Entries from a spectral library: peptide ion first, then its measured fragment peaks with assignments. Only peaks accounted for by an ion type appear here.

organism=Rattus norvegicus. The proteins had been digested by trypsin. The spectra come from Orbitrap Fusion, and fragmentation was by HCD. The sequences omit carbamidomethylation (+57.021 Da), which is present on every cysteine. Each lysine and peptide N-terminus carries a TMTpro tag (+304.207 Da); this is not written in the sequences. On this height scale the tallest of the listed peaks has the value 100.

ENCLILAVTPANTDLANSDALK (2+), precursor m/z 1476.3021
934.50|100 <b5>
821.41|84 <b4>
451.32|70 <y1>
708.33|57 <b3>
1047.58|56 <b6>
1118.62|42 <b7>
635.44|38 <y3>
793.42|34 <a4>
434.26|34 <b1>
305.21|26 <intact tag>
680.34|24 <a3>
548.30|21 <b2>
1217.69|17 <b8>
837.50|14 <y5>
564.40|14 <y2>
906.50|13 <a5>
951.54|13 <y6>
750.47|10 <y4>
406.26|9 <a1>
1634.87|8 <y13 M+1>
1135.66|7 <y8>
917.48|7 <b5-NH3>
1023.58|6 <y7 M+1>
283.14|6 <internal PAN>
388.16|5 <internal NCL>
1022.58|5 <y7>
275.08|5 <internal NC>
1633.86|4 <y13>
499.21|4 <internal PANTD>
Conf.: 99%

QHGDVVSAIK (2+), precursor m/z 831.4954
451.32|100 <y1>
433.27|98 <b1>
742.38|89 <b4>
841.45|53 <b5>
722.47|53 <y4>
940.52|46 <b6>
305.21|45 <intact tag>
570.33|38 <b2>
564.40|31 <y2>
1211.67|25 <b9>
1098.58|25 <b8>
542.34|25 <a2>
405.28|25 <a1>
821.54|22 <y5>
1092.66|22 <y8>
920.61|21 <y6>
1229.72|20 <y9>
635.44|18 <y3>
1027.55|17 <b7>
1009.54|15 <b7-H2O>
627.35|15 <b3>
1080.58|12 <b8-H2O>
1035.64|10 <y7>
1070.59|9 <a8>
409.18|9 <internal HGDV>
Conf.: 99%